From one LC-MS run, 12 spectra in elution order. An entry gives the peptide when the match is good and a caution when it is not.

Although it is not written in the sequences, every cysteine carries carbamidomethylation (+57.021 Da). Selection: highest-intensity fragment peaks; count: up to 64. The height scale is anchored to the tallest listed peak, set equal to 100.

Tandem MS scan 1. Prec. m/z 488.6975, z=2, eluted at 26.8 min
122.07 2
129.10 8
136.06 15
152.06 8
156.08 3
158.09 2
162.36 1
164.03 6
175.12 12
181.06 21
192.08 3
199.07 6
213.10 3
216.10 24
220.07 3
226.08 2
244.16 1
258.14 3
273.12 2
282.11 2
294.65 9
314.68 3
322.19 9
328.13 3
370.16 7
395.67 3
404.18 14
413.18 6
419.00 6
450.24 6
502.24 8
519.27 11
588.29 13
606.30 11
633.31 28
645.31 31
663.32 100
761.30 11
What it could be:
1. SQGSS(ph)QFR, highly likely
2. SQGS(ph)SQFR, less likely
Too few site-determining ions to place the modification firmly.
Backbone bonds with an ion: 5 of 7; Neutral mass: 975.380 Da
Peak assignments under the best match:
y1-NH3: 158.09
y1: 175.12
b2-NH3: 199.07
b2: 216.10
b3: 273.12
y2: 322.19
y3: 450.24
y4-H3PO4: 519.27
y5-H3PO4: 606.30
y6-H3PO4: 663.32
y6: 761.30

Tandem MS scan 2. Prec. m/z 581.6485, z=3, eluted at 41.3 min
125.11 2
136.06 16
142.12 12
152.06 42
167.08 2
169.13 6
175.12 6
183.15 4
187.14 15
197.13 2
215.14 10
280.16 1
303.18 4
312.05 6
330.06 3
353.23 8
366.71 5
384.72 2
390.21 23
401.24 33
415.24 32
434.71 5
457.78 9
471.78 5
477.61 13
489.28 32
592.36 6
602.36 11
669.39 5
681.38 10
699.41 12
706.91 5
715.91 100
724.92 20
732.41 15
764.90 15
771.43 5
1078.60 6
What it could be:
1. LTPVRPAAAS(ph)PIVSGAR, almost certain
Backbone bonds with an ion: 7 of 16; Neutral mass: 1741.924 Da
Peak assignments:
y1: 175.12
a2: 187.14
b2-H2O: 197.13
b2: 215.14
y3: 303.18
internal-PVR: 353.23
y8-H3PO4++: 384.72
y4: 390.21
y5: 489.28
internal-PVRPAA: 592.36
y6: 602.36
y7: 699.41
y15-H3PO4++: 715.91
y15++: 764.90
y12-H3PO4: 1078.60

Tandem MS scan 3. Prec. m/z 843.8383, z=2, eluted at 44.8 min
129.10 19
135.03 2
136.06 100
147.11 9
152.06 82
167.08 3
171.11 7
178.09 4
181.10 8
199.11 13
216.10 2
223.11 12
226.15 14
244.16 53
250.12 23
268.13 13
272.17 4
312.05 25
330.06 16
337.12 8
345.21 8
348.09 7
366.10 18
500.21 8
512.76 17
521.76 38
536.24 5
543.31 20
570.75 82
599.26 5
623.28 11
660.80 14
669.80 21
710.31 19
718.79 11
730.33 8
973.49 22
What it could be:
1. YSPTS(ph)PTYS(ph)PTTPK, highly likely
2. YSPT(ph)SPTYS(ph)PTTPK, less likely
3. YSPTS(ph)PTYSPT(ph)TPK, less likely
Too few site-determining ions to place the modification firmly.
Backbone bonds with an ion: 7 of 13; Neutral mass: 1685.662 Da
Peak assignments under the best match:
y1-H2O: 129.10
y1: 147.11
a2: 223.11
y2-H2O: 226.15
y2: 244.16
y3: 345.21
internal-PTS(ph)-H2O: 348.09
internal-PTS(ph): 366.10
y9++: 536.24
y5: 543.31
y10-H3PO4++: 570.75
y12-H3PO4++: 669.80
y6: 710.31
y12++: 718.79
y9-H3PO4: 973.49

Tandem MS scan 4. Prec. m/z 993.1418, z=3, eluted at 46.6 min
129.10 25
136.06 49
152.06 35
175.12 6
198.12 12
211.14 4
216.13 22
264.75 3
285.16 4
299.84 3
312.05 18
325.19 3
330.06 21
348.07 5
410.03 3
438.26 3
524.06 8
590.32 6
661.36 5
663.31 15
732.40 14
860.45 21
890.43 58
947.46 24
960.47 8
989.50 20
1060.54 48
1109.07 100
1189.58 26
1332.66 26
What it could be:
1. SKSYNT(ph)PLLNPVQEHEAEGAAAGGTSIR, about even
2. SKS(ph)YNTPLLNPVQEHEAEGAAAGGTSIR, less likely
Too few site-determining ions to place the modification firmly.
Neutral mass: 2976.404 Da
Peak assignments under the best match:
y1: 175.12
b2-H2O: 198.12
internal-PL: 211.14
b2: 216.13
b3-H2O: 285.16
internal-LNP: 325.19
y6: 590.32
y7: 661.36
b6-H3PO4: 663.31
y8: 732.40
y10: 860.45
y18++: 890.43
y19++: 947.46
precursor-H3PO4+++: 960.47
y11: 989.50
y12: 1060.54
y22++: 1109.07
y13: 1189.58
y26-H3PO4++: 1332.66

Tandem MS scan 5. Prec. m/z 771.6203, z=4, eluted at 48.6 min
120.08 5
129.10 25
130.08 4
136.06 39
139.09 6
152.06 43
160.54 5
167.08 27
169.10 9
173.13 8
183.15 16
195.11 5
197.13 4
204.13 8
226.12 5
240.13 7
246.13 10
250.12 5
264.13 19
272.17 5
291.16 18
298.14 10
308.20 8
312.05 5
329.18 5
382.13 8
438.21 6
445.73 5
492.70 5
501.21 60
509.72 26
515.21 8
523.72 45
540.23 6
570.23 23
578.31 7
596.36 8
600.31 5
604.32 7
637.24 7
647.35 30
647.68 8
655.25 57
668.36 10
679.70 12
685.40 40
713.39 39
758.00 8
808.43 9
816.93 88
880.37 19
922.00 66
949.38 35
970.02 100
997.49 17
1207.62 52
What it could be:
1. CLHEDPQS(ph)PPPLPAEKPIGNTFSTVSGK, highly likely
Backbone bonds with an ion: 13 of 27; Neutral mass: 3082.452 Da
Peak assignments:
Imm-F: 120.08
y1-H2O: 129.10
y1-NH3: 130.08
internal-PA: 169.10
internal-PP: 195.11
y2: 204.13
internal-PQ: 226.12
a2: 246.13
y3: 291.16
internal-PAE: 298.14
internal-PPL: 308.20
internal-AEK: 329.18
internal-HED: 382.13
b9-H3PO4++: 523.72
b4: 540.23
y6: 578.31
y12++: 604.32
b5-H2O: 637.24
y19+++: 647.35
b5: 655.25
y13++: 668.36
y20+++: 679.70
y16++: 816.93
b7: 880.37
y18++: 922.00
b8-H3PO4: 949.38
y10: 997.49
y12: 1207.62

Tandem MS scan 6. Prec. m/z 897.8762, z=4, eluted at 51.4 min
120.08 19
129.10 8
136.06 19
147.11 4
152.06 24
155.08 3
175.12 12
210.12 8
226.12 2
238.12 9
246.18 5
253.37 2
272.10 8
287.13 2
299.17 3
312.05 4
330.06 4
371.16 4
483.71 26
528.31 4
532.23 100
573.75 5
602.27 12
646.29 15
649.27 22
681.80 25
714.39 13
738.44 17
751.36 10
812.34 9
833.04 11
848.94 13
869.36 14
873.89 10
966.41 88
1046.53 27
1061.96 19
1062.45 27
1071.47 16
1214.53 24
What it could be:
1. KTGQIWPNDGEGAFHGDADGSFGT(ph)PPGYGCAADR, more likely than not
2. KTGQIWPNDGEGAFHGDADGS(ph)FGTPPGYGCAADR, less likely
Too few site-determining ions to place the modification firmly.
Neutral mass: 3587.476 Da
Peak assignments under the best match:
Imm-F: 120.08
internal-PG: 155.08
y1: 175.12
internal-TGQ: 287.13
internal-GQI: 299.17
y9++: 483.71
b5: 528.31
y10++: 532.23
y11-H3PO4++: 573.75
y12-H3PO4++: 602.27
y6: 649.27
b6: 714.39
b14++: 751.36
y7: 812.34
y8: 869.36
y9: 966.41
b21-H2O++: 1061.96
b21-NH3++: 1062.45
b24-H3PO4++: 1214.53

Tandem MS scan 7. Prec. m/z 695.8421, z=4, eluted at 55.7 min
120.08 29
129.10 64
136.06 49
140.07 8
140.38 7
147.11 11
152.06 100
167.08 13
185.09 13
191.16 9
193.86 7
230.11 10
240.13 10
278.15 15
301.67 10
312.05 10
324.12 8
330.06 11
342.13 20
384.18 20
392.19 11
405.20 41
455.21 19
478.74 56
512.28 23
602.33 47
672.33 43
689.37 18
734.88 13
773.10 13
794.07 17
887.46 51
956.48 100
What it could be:
1. QTELFAHFIQPSAQKS(ph)PTSPLNMK, highly likely
Backbone bonds with an ion: 7 of 23; Neutral mass: 2779.339 Da
Peak assignments:
Imm-F: 120.08
y1-H2O: 129.10
y1: 147.11
internal-PS-H2O: 167.08
internal-PS: 185.09
b2: 230.11
y2: 278.15
y5++: 301.67
b3-NH3: 342.13
internal-QPSA: 384.18
y3: 392.19
b7-H2O++: 405.20
b4-NH3: 455.21
b8-H2O++: 478.74
y5: 602.33
b6-H2O: 672.33
y6: 689.37
y8: 887.46

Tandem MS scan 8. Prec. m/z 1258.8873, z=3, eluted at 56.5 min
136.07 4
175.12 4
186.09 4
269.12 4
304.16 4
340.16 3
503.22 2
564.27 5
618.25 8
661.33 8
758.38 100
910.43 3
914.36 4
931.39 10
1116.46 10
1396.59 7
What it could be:
1. GQPGNAYDGAGQPSAAYLSMSQGAVANANST(ph)PPPYER, about even
2. GQPGNAYDGAGQPSAAYLSMSQGAVANANS(ph)TPPPYER, less likely
Too few site-determining ions to place the modification firmly.
Neutral mass: 3773.640 Da
Peak assignments under the best match:
Imm-Y: 136.07
y1: 175.12
b2: 186.09
internal-PGN: 269.12
y2: 304.16
b4: 340.16
internal-PGNAY: 503.22
y4: 564.27
internal-PGNAYD: 618.25
y5: 661.33
y6: 758.38
b10-NH3: 914.36
b10: 931.39
b12: 1116.46
y12: 1396.59

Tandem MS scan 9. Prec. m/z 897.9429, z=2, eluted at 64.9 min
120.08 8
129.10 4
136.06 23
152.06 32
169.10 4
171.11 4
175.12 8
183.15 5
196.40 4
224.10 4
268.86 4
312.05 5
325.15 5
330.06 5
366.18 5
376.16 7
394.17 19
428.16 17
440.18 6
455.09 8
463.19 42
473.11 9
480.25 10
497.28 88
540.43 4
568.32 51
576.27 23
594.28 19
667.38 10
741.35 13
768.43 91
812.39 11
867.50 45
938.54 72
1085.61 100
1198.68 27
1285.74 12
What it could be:
1. S(ph)SGPTSLFAVTVAPPGAR, about even
2. SS(ph)GPTSLFAVTVAPPGAR, less likely
3. SSGPT(ph)SLFAVTVAPPGAR, less likely
4. SSGPTS(ph)LFAVTVAPPGAR, less likely
Too few site-determining ions to place the modification firmly.
Neutral mass: 1793.871 Da
Peak assignments under the best match:
Imm-F: 120.08
internal-AP: 169.10
internal-AV: 171.11
y1: 175.12
y5-NH3: 480.25
y5: 497.28
y6: 568.32
y7: 667.38
y8: 768.43
y9: 867.50
y10: 938.54
y11: 1085.61
y12: 1198.68
y13: 1285.74

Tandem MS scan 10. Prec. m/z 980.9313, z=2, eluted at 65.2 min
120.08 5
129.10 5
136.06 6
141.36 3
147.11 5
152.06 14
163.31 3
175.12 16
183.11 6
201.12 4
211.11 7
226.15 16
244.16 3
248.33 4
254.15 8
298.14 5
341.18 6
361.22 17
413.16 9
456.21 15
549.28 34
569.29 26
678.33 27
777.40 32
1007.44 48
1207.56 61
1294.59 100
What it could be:
1. ASLS(ph)DLSSLDDVEGMSVR, about even
2. AS(ph)LSDLSSLDDVEGMSVR, about even
Too few site-determining ions to place the modification firmly.
Neutral mass: 1959.848 Da
Peak assignments under the best match:
y1: 175.12
internal-SL-H2O: 183.11
internal-SL: 201.12
a3: 244.16
b3-H2O: 254.15
b4-H3PO4: 341.18
y3: 361.22
b5-H3PO4: 456.21
y5: 549.28
b6-H3PO4: 569.29
y6: 678.33
y7: 777.40
y9: 1007.44
y11: 1207.56
y12: 1294.59

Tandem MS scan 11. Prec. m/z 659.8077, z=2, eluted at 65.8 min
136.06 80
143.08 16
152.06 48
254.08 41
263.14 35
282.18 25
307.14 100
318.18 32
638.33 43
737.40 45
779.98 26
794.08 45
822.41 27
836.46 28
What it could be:
1. DSS(ph)LVVAFICK, about even
2. DS(ph)SLVVAFICK, about even
Too few site-determining ions to place the modification firmly.
Neutral mass: 1317.601 Da
Peak assignments under the best match:
y2: 307.14
internal-VAF: 318.18
y5: 638.33
y6: 737.40
y7: 836.46

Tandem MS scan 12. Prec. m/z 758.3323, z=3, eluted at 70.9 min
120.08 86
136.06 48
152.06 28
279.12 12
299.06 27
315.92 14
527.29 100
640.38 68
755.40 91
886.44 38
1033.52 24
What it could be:
1. S(ph)PYSPAEEDALFMDLPTGPR, about even
2. SPYS(ph)PAEEDALFMDLPTGPR, less likely
3. SPY(ph)SPAEEDALFMDLPTGPR, less likely
Too few site-determining ions to place the modification firmly.
Neutral mass: 2271.975 Da
Peak assignments under the best match:
Imm-F: 120.08
y5: 527.29
y6: 640.38
y7: 755.40
y8: 886.44
y9: 1033.52

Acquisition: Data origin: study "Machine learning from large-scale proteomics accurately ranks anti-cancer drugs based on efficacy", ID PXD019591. The analysed material came from Homo sapiens. Proteolysis was carried out with trypsin. What were the spectra measured on? Q Exactive Plus.